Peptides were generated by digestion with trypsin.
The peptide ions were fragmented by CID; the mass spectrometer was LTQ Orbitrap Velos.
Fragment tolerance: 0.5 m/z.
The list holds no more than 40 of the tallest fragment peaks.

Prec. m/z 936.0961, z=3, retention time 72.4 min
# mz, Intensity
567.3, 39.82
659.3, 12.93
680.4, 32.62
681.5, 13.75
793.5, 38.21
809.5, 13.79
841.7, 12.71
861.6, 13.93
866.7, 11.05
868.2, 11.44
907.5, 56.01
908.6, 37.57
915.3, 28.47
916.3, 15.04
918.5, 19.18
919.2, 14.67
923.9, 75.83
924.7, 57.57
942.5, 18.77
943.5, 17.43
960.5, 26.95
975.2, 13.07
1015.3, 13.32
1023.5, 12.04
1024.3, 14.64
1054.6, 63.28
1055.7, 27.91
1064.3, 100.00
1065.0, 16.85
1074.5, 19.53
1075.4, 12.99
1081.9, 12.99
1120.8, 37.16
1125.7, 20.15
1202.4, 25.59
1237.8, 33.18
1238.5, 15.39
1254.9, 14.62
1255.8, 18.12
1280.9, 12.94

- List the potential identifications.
  VSNQDDTTVNDM(ox)SEEAFNIIYASVK
Assignment confidence: 0.99

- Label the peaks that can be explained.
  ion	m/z
y5	567.3
y6	680.4
y7	793.5
y8	907.5
y9	1054.6
y10	1125.7
y14²⁺	809.5
y16²⁺	923.9
y18²⁺	1024.3
b6	659.3
b9	960.5
b19²⁺	1064.3
b20²⁺	1120.8
b22²⁺	1237.8
b9-H2O	942.5
b10 or y19²⁺	1074.5
y6 iso1	681.5
y8 iso1	908.6
y9 iso1	1055.7

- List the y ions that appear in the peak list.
  y5, y6, y7, y8, y9, y10, y14, y16 and y18.